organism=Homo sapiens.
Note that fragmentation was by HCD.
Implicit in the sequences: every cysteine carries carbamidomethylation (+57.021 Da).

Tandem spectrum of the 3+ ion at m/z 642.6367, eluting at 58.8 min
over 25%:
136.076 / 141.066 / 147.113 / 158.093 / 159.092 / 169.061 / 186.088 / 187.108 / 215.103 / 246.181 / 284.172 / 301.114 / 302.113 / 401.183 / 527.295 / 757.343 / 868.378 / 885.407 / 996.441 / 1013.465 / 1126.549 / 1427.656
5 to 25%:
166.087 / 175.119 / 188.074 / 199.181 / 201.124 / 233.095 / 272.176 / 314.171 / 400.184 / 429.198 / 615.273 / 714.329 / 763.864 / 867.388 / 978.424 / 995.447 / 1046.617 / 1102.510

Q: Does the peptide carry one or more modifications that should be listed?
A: No, none to report.

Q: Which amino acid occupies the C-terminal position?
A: Lysine, K.

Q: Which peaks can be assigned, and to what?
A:
147.113: y1
284.172: y2
527.295: y5
757.343: y7
885.407: y8
1013.465: y9
1126.549: y10
1427.656: y12
714.329: y12++
763.864: y13++
186.088: b2
301.114: b3
400.184: b4
867.388: y8-H2O
868.378: y8-NH3
995.447: y9-H2O
996.441: y9-NH3
169.061: b2-NH3
158.093: a2
187.108: internal SV
215.103: internal DV
302.113: internal DW
314.171: internal DVV
401.183: internal VDW
429.198: internal DVVD
159.092: immonium W

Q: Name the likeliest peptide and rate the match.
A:
- NADVVDWIQQDDGSVHK, near certain

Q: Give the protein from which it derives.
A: Protein-glutamine gamma-glutamyltransferase 2 (TGM2, P21980), residues 398 to 414.

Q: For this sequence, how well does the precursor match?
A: By calculation the m/z is 642.6378, which means an error of -1.7 ppm.

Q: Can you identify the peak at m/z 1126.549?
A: m/z 1126.549, ion y10, the last 10 residues (IQQDDGSVHK), charge 1+.

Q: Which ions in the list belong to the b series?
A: b2, b3 and b4.